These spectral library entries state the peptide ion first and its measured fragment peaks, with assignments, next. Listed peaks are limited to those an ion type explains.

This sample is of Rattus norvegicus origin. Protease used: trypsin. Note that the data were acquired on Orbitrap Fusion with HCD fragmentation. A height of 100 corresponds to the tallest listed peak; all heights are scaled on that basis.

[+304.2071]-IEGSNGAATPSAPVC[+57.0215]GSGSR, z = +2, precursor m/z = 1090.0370
175.12[17] y1
256.13[4] internal-PSA
305.09[4] internal-C[+57.0215]GS
305.21[46] whole tag
319.17[8] y3
357.16[7] internal-PVC[+57.0215]
390.30[60] a1
406.20[6] y4
418.30[88] b1
452.25[4] internal-PSAPV
463.23[16] y5
519.35[6] a2
547.34[54] b2
604.36[19] b3
606.23[10] y6-NH3
623.26[17] y6
663.40[7] a4
691.39[17] b4
722.32[5] y7
777.44[6] a5
787.43[4] b5-H2O
802.35[17] y8-NH3
805.44[18] b5
819.38[62] y8
862.46[21] b6
873.39[4] y9-NH3
890.41[17] y9
905.50[13] a7
933.49[36] b7
977.45[10] y10
1004.53[36] b8
1056.49[6] y11-H2O
1057.47[12] y11-NH3
1074.50[100] y11
1077.58[7] a9
1081.03[16] prec-H2O^2
1087.57[10] b9-H2O
1105.58[33] b9
1175.55[24] y12
1246.58[23] y13
1289.66[5] b11
1317.62[10] y14
1360.70[6] b12
1374.64[17] y15
1488.68[7] y16
1575.71[8] y17
1632.74[22] y18
1743.77[4] y19-H2O
1761.78[19] y19
Match probability: 0.99

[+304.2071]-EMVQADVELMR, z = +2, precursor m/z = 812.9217
158.09[7] y1-NH3
175.12[49] y1
228.13[4] internal-VQ
229.12[5] internal-VE
289.13[13] y2-NH3
305.21[17] whole tag
306.16[7] y2
315.13[8] internal-QAD
342.20[7] internal-VEL
359.17[4] internal-MVQ
402.22[10] y3-NH3
406.26[9] a1
419.24[35] y3
434.26[34] b1
537.30[5] a2
548.29[8] y4
565.30[28] b2
647.35[100] y5
664.37[26] b3
745.35[5] y6-NH3
762.38[7] y6
792.42[15] b4
833.42[7] y7
863.46[7] b5
961.47[10] y8
978.49[35] b6
1060.54[10] y9
1077.55[5] b7
1191.58[20] y10
1206.60[11] b8
Match probability: 0.99

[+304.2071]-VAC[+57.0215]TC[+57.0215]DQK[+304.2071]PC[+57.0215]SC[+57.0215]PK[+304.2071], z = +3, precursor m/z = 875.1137
230.10[4] internal-PC[+57.0215]-CO
258.09[8] internal-PC[+57.0215]
305.21[84] whole tag
345.12[4] internal-PC[+57.0215]S
376.29[39] a1
404.28[77] b1
451.32[17] y1
475.32[27] b2
505.15[4] internal-PC[+57.0215]SC[+57.0215]
526.76[3] y6^2
548.37[100] y2
561.37[8] internal-QK[+304.2071]
607.36[5] a3
635.35[12] b3
708.40[17] y3
736.40[8] b4
742.91[6] y7^2
786.41[25] b8^2
795.44[15] y4
798.43[5] y8-NH3^2
806.94[6] y8^2
869.44[5] prec-NH3^3
955.47[7] y5
1011.46[33] b6
1052.52[73] y6
1110.53[4] y13^2
1139.52[11] b7
1571.81[5] b8
Match probability: 0.99

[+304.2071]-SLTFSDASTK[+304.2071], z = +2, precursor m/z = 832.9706
305.21[66] whole tag
364.25[15] a1
392.25[100] b1
451.32[73] y1
477.34[19] a2
487.32[11] b2-H2O
505.33[54] b2
552.37[42] y2
578.38[10] a3
588.37[17] b3-H2O
606.38[66] b3
639.40[41] y3
710.44[77] y4
725.45[13] a4
735.44[14] b4-H2O
753.45[30] b4
823.97[17] prec-H2O^2
825.46[18] y5
840.48[17] b5
912.50[28] y6
937.49[8] b6-H2O
955.51[84] b6
1026.54[30] b7
1059.56[24] y7
1085.58[7] a8
1113.57[19] b8
1160.61[18] y8
1196.61[10] b9-H2O
1214.62[4] b9
1273.70[10] y9
Match probability: 0.99

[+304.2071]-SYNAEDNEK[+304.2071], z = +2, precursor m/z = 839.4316
305.21[81] whole tag
364.25[15] a1
392.25[68] b1
451.32[100] y1
527.31[19] a2
555.31[15] b2
580.36[28] y2
641.36[13] a3
669.35[45] b3
694.40[71] y3
712.39[12] a4
740.39[28] b4
809.43[28] y4
830.43[8] prec-H2O^2
830.92[17] prec-NH3^2
869.43[28] b5
938.47[13] y5
984.46[58] b6
1009.51[17] y6
1098.50[23] b7
1123.55[13] y7
1227.54[34] b8
1286.62[10] y8
Match probability: 0.99

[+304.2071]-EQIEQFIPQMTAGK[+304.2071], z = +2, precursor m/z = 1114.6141
120.08[4] Imm-F
226.12[12] internal-PQ
240.10[2] internal-EQ-H2O
258.11[4] internal-EQ
276.13[3] internal-QF
305.21[19] whole tag
357.16[5] internal-PQM
371.19[4] internal-QIE
406.26[9] a1
434.26[46] b1
451.32[23] y1
458.21[3] internal-PQMT
499.25[2] internal-QIEQ
508.34[38] y2
529.24[3] internal-PQMTA
534.32[8] a2
562.32[51] b2
579.38[26] y3
647.40[15] a3
675.40[33] b3
680.43[24] y4
776.45[6] a4
804.44[36] b4
811.47[16] y5
904.51[8] a5
932.50[65] b5
939.53[3] y6
1018.57[6] y7-H2O
1036.58[100] y7
1051.57[20] a6
1061.56[3] b6-H2O
1062.55[2] b6-NH3
1079.57[68] b6
1149.66[8] y8
1164.66[6] a7
1174.64[2] b7-H2O
1175.62[3] b7-NH3
1192.65[30] b7
1296.73[4] y9
Match probability: 0.99